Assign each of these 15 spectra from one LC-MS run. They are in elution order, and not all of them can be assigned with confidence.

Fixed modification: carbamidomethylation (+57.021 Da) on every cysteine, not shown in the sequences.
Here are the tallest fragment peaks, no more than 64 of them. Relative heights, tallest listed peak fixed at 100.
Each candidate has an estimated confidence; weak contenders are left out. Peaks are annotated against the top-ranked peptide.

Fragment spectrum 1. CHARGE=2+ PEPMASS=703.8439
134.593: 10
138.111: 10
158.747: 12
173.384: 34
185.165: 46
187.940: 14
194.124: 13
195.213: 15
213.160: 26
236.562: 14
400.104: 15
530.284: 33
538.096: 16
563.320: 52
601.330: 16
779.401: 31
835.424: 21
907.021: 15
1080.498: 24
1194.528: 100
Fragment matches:
| m/z | ion |
|---|---|
| 185.165 | a2 |
| 213.160 | b2 |
| 563.320 | y5 |
| 779.401 | y7 |
| 1080.498 | y10 |
| 1194.528 | y11 |
ID: VINGDESEPATFK (confidence 90%)
Bonds covered: 4 of 12; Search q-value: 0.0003; Observed mass: 1405.673 Da

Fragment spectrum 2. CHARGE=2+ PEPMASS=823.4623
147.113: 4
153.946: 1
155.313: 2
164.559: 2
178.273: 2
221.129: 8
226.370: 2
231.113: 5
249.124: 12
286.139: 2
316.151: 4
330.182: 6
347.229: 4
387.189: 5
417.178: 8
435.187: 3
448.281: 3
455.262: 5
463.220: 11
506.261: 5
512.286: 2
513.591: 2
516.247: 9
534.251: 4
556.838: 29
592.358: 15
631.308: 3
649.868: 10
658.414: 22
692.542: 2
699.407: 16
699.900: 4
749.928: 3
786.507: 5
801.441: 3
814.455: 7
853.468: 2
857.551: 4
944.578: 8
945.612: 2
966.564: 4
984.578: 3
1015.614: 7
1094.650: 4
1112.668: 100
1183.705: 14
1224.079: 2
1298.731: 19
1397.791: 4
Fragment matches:
| m/z | ion |
|---|---|
| 147.113 | y1 |
| 221.129 | a2 |
| 231.113 | b2-H2O |
| 249.124 | b2 |
| 286.139 | VN(deam)A internal |
| 316.151 | TVN(deam) internal |
| 330.182 | b3-H2O |
| 347.229 | y3 |
| 387.189 | TVN(deam)A internal |
| 448.281 | y4 |
| 455.262 | PASAK internal |
| 463.220 | b4 |
| 506.261 | a5 |
| 516.247 | b5-H2O |
| 534.251 | b5 |
| 556.838 | y11(2+) |
| 592.358 | y12(2+) |
| 631.308 | b6 |
| 649.868 | y13(2+) |
| 658.414 | y6 |
| 699.407 | y14(2+) |
| 749.928 | y15(2+) |
| 786.507 | y7 |
| 814.455 | parent-H2O(2+) |
| 857.551 | y8 |
| 944.578 | y9 |
| 1015.614 | y10 |
| 1094.650 | y11-H2O |
| 1112.668 | y11 |
| 1183.705 | y12 |
| 1298.731 | y13 |
| 1397.791 | y14 |
ID: FTVN(deam)APASAKPITSLK (confidence 99%)
Bonds covered: 13 of 15; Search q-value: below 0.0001; Observed mass: 1644.910 Da

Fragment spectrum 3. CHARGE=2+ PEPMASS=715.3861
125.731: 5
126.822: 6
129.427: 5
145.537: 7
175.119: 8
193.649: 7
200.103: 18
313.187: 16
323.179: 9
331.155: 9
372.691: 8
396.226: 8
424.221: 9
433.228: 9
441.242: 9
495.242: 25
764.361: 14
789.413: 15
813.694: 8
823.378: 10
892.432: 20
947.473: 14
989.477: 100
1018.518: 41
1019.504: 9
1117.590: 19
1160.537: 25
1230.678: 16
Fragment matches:
| m/z | ion |
|---|---|
| 175.119 | y1 |
| 200.103 | b2 |
| 313.187 | b3 |
| 789.413 | y7 |
| 947.473 | y9 |
| 1018.518 | y10 |
| 1117.590 | y11 |
| 1230.678 | y12 |
ID: AQLVASAGIEEVSR (confidence 90%)
Bonds covered: 6 of 13; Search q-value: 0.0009; Observed mass: 1428.758 Da

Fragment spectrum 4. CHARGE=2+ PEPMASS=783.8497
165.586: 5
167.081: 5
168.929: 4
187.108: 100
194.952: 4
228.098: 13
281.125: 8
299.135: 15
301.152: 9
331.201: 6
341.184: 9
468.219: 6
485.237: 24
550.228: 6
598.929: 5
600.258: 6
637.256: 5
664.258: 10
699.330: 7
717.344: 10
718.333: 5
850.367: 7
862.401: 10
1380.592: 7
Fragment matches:
| m/z | ion |
|---|---|
| 187.108 | y2 |
| 228.098 | b3-H2O |
| 281.125 | PSN-H2O internal |
| 299.135 | PSN internal |
| 301.152 | y3 |
| 341.184 | b4-H2O |
| 485.237 | y5 |
| 600.258 | y6 |
| 699.330 | b8-H2O |
| 717.344 | b8 |
| 850.367 | y8 |
| 862.401 | b9-H2O |
| 1380.592 | b14 |
ID: GSTISGDVYSDPSNPA (confidence 90%)
Bonds covered: 5 of 15; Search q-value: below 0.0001; Observed mass: 1565.685 Da

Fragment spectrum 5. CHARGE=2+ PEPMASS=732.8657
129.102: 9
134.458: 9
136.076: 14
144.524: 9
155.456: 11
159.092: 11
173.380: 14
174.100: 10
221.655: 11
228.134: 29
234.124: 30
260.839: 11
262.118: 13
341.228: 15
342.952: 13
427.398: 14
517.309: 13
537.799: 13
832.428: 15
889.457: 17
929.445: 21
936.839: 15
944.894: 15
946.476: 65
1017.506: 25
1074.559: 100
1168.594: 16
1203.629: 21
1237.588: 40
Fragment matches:
| m/z | ion |
|---|---|
| 136.076 | Y immonium |
| 159.092 | W immonium |
| 228.134 | b2 |
| 517.309 | y5 |
| 832.428 | y7 |
| 889.457 | y8 |
| 929.445 | y9-NH3 |
| 946.476 | y9 |
| 1017.506 | y10 |
| 1237.588 | y12 |
ID: LNYGAGGWEAATVR (confidence 90%)
Bonds covered: 6 of 13; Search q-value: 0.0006; Observed mass: 1463.717 Da

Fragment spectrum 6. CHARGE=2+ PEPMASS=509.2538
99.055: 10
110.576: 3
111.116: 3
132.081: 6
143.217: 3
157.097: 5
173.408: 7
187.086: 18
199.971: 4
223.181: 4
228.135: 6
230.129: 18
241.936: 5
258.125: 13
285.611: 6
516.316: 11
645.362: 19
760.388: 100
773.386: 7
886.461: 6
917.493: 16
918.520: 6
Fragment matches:
| m/z | ion |
|---|---|
| 230.129 | a2 |
| 258.125 | b2 |
| 516.316 | y4 |
| 645.362 | y5 |
| 760.388 | y6 |
ID: AWDEVRQ(deam)L (confidence 70%)
Observed mass: 1016.493 Da

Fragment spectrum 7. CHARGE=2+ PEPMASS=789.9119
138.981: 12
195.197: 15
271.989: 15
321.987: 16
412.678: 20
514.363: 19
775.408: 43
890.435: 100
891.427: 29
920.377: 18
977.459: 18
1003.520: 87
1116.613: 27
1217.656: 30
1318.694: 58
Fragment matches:
| m/z | ion |
|---|---|
| 775.408 | y8 |
| 890.435 | y9 |
| 1003.520 | y10 |
| 1116.613 | y11 |
| 1217.656 | y12 |
| 1318.694 | y13 |
ID: IM(ox)TTLLN(deam)GLATSNGR (confidence 90%)
Bonds covered: 6 of 14; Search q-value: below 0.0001; Observed mass: 1577.809 Da

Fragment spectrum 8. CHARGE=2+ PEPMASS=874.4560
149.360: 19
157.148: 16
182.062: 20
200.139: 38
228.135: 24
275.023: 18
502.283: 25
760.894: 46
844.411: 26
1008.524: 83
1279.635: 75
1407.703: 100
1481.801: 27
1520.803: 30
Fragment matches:
| m/z | ion |
|---|---|
| 200.139 | a2 |
| 228.135 | b2 |
| 502.283 | y4 |
| 760.894 | y14(2+) |
| 1008.524 | y8 |
| 1279.635 | y11 |
| 1407.703 | y13 |
ID: NILGAN(deam)GVTLEYPVMR (confidence 85%)
Bonds covered: 5 of 15; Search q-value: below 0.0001; Observed mass: 1746.897 Da

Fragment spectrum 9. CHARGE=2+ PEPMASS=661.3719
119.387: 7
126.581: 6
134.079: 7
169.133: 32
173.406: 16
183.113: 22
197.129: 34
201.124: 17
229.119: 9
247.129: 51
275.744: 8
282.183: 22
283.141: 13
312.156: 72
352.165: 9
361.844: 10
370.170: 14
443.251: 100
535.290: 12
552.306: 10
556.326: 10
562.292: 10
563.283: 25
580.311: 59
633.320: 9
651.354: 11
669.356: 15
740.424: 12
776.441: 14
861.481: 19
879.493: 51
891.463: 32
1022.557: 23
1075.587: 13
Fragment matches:
| m/z | ion |
|---|---|
| 169.133 | VP-CO internal |
| 183.113 | b2-H2O |
| 197.129 | VP internal |
| 201.124 | b2 |
| 229.119 | y2-H2O |
| 247.129 | y2 |
| 282.183 | b3-H2O |
| 283.141 | PAN internal |
| 312.156 | PVD internal |
| 370.170 | PANS internal |
| 443.251 | y4 |
| 580.311 | PANSPL internal |
| 669.356 | b7 |
| 740.424 | y7 |
| 861.481 | b9-H2O |
| 879.493 | b9 |
| 1022.557 | y10 |
ID: VTVPANSPLPVDL (confidence 99%)
Bonds covered: 6 of 12; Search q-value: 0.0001; Observed mass: 1320.729 Da

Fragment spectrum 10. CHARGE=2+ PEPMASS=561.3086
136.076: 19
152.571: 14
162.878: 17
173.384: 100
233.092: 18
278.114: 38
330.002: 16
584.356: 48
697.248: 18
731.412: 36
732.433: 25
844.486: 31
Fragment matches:
| m/z | ion |
|---|---|
| 136.076 | Y immonium |
| 278.114 | b2 |
| 584.356 | y5 |
| 731.412 | y6 |
ID: YNLFQLPAR (confidence 85%)
Bonds covered: 3 of 8; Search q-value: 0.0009; Observed mass: 1120.603 Da

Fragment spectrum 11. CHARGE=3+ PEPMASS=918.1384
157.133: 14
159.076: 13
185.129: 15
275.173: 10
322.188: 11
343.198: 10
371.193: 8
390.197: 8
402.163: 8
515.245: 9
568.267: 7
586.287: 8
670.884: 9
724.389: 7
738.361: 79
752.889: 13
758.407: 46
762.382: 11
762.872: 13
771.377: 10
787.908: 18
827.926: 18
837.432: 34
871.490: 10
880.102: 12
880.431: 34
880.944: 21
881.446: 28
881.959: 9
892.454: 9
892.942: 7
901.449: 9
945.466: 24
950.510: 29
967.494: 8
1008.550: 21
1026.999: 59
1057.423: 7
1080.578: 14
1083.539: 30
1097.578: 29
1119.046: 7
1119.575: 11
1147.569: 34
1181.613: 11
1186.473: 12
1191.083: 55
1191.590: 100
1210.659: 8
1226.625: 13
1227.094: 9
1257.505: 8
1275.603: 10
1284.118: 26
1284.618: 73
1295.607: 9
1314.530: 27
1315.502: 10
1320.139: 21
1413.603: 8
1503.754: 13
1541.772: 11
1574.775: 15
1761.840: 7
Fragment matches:
| m/z | ion |
|---|---|
| 322.188 | y2 |
| 343.198 | GALT internal |
| 738.361 | y6 |
| 762.382 | b16-H2O(2+) |
| 771.377 | b16(2+) |
| 827.926 | b17(2+) |
| 837.432 | y7 |
| 892.454 | b18-H2O(2+) |
| 901.449 | b18(2+) |
| 950.510 | y8 |
| 967.494 | b10 |
| 1080.578 | b11 |
| 1097.578 | y9 |
| 1181.613 | b12 |
| 1210.659 | y10 |
| 1541.772 | b16 |
ID: TLETISHGGALTGSSELFIVPGFDFR via the M+1 peak (confidence 90%)
Bonds covered: 9 of 25; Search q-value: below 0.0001; Observed mass: 2751.393 Da (M+1 peak)

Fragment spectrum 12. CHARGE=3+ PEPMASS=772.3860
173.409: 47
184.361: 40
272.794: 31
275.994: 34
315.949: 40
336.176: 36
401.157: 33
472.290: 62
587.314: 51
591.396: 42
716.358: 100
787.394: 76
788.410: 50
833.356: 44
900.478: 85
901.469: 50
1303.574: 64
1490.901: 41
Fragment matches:
| m/z | ion |
|---|---|
| 472.290 | y4 |
| 587.314 | y5 |
| 716.358 | y6 |
| 787.394 | y7 |
| 900.478 | y8 |
ID: MADQISDAILDEILAQ(deam)DPISR (confidence 90%)
Bonds covered: 5 of 20; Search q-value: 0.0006; Observed mass: 2314.136 Da

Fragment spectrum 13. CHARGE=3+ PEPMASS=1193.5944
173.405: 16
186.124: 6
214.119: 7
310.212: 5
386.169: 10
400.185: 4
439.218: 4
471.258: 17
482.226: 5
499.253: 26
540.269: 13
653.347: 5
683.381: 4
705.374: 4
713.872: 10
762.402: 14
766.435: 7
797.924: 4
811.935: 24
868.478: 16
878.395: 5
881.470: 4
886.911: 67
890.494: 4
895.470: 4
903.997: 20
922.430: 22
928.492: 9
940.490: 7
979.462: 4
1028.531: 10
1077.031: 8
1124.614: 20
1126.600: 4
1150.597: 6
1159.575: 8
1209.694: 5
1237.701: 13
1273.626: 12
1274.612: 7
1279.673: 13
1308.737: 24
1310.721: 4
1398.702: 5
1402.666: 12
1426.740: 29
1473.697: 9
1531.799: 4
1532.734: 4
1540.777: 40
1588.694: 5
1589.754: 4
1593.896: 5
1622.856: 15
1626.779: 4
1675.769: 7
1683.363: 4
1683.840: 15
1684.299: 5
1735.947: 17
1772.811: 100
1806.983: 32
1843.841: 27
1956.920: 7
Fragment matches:
| m/z | ion |
|---|---|
| 186.124 | a2 |
| 214.119 | b2 |
| 310.212 | PVI internal |
| 386.169 | b4 |
| 439.218 | y3 |
| 471.258 | a5 |
| 482.226 | b5-NH3 |
| 499.253 | b5 |
| 540.269 | y4 |
| 653.347 | y5 |
| 683.381 | PIEFPV internal |
| 713.872 | b13(2+) |
| 762.402 | b14(2+) |
| 766.435 | y6 |
| 811.935 | b15(2+) |
| 868.478 | b16(2+) |
| 878.395 | y15-NH3(2+) |
| 881.470 | y7 |
| 886.911 | y15(2+) |
| 895.470 | b17-NH3(2+) |
| 903.997 | b17(2+) |
| 922.430 | y16(2+) |
| 940.490 | b9 |
| 1028.531 | y8 |
| 1077.031 | y19(2+) |
| 1159.575 | y9 |
| 1273.626 | y10 |
| 1279.673 | b12 |
| 1402.666 | y11 |
| 1426.740 | b13 |
| 1473.697 | y12 |
| 1540.777 | y27(2+) |
| 1622.856 | b15 |
| 1675.769 | y14 |
| 1683.363 | y30(2+) |
| 1735.947 | b16 |
| 1772.811 | y15 |
| 1806.983 | b17 |
| 1843.841 | y16 |
| 1956.920 | y17 |
ID: NVDGLPSTRPIEFPVIAPSDAENMFDLLTYEK (confidence 99%)
Bonds covered: 21 of 31; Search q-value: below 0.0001; Observed mass: 3577.761 Da

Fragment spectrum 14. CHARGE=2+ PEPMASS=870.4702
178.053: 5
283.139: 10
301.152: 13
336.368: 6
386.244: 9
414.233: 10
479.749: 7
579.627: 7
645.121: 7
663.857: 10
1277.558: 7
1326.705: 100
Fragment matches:
| m/z | ion |
|---|---|
| 283.139 | b3-H2O |
| 301.152 | b3 |
| 414.233 | b4 |
| 663.857 | y12(2+) |
| 1326.705 | y12 |
ID: TAQLVHFAQLLAIGEE (confidence 55%)
Observed mass: 1738.926 Da

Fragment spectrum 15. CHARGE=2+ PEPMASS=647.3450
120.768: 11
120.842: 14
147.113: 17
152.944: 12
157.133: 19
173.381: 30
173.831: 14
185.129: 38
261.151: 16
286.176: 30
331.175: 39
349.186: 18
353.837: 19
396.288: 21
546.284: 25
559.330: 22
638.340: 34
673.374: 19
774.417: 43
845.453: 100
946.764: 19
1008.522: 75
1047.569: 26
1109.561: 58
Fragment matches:
| m/z | ion |
|---|---|
| 147.113 | y1 |
| 157.133 | a2 |
| 185.129 | b2 |
| 286.176 | b3 |
| 331.175 | y2-H2O |
| 349.186 | y2 |
| 546.284 | y9-H2O(2+) |
| 559.330 | y4 |
| 638.340 | parent-H2O(2+) |
| 673.374 | y5 |
| 774.417 | y6 |
| 845.453 | y7 |
| 1008.522 | y8 |
| 1109.561 | y9 |
ID: LATYATNPLW(ox)K (confidence 75%)
Observed mass: 1292.675 Da

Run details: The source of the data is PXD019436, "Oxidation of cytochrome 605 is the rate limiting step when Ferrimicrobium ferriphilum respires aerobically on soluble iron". The sample was obtained from Ferrimicrobium acidiphilum DSM 19497. Protease: trypsin. Acquisition: HCD on Orbitrap Fusion.